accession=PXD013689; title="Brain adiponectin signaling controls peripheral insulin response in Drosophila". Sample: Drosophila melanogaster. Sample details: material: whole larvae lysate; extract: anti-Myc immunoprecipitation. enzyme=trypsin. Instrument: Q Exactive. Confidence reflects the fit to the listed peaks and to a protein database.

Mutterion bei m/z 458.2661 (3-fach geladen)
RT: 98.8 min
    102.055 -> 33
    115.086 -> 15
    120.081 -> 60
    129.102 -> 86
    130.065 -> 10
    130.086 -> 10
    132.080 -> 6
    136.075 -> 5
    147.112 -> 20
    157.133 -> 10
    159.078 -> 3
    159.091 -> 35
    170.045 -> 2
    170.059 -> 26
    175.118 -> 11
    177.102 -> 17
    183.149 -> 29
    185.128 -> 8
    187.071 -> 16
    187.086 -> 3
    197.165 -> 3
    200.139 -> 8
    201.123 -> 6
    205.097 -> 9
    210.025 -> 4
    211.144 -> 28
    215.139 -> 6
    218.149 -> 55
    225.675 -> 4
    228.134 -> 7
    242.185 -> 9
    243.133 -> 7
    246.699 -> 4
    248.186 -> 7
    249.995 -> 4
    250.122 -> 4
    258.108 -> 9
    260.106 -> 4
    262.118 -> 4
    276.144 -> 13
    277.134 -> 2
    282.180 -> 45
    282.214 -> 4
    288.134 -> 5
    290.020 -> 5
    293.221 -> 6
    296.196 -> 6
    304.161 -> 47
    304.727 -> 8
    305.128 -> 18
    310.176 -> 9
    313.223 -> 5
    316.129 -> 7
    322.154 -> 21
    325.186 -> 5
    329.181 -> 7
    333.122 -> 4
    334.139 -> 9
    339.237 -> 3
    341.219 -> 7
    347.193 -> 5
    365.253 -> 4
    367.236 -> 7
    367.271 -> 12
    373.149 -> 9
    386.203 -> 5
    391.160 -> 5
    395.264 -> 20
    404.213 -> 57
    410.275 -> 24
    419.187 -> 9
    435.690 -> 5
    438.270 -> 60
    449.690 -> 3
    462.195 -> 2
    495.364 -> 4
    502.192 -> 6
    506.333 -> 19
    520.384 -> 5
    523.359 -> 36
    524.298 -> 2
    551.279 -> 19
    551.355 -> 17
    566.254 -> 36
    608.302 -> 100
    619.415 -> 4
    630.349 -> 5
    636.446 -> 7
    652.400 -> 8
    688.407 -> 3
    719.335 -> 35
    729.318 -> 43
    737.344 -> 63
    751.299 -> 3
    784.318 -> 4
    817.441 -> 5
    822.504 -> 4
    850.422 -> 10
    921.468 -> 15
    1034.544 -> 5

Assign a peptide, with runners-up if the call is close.
IKPLAIEGFGEAK (prob. 99%)

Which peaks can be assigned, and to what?
102.06 (Imm-E) | 120.08 (Imm-F) | 129.10 (y1-H2O) | 130.09 (y1-NH3) | 147.11 (y1) | 200.14 (y2-H2O) | 201.12 (y2-NH3) | 218.15 (y2) | 242.19 (b2) | 258.11 (internal GEA) | 262.12 (internal GFG) | 276.14 (y5^2) | 282.18 (internal PLA) | 316.13 (internal EGF-H2O) | 329.18 (y3-H2O) | 334.14 (internal EGF) | 339.24 (b3) | 347.19 (y3) | 386.20 (y4-H2O) | 391.16 (internal EGFG) | 395.26 (internal PLAI) | 404.21 (y4) | 410.28 (internal KPLA) | 495.36 (a5) | 506.33 (b5-NH3) | 523.36 (b5) | 551.28 (y5) | 608.30 (y6) | 619.42 (b6-NH3) | 630.35 (y12^2) | 636.45 (b6) | 719.34 (y7-H2O) | 737.34 (y7) | 822.50 (b8) | 850.42 (y8) | 921.47 (y9) | 1034.54 (y10)

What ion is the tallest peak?
Peak at m/z 608.302, assigned y6: the last 6 residues (GFGEAK), charge 1+.

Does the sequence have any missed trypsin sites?
No, none.

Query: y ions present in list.
y1, y2, y3, y4, y5, y6, y7, y8, y9, y10 and y12.

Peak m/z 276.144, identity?
The peak at m/z 276.144 is the ion y5^2, which here means the last 5 residues (FGEAK), charge 2+.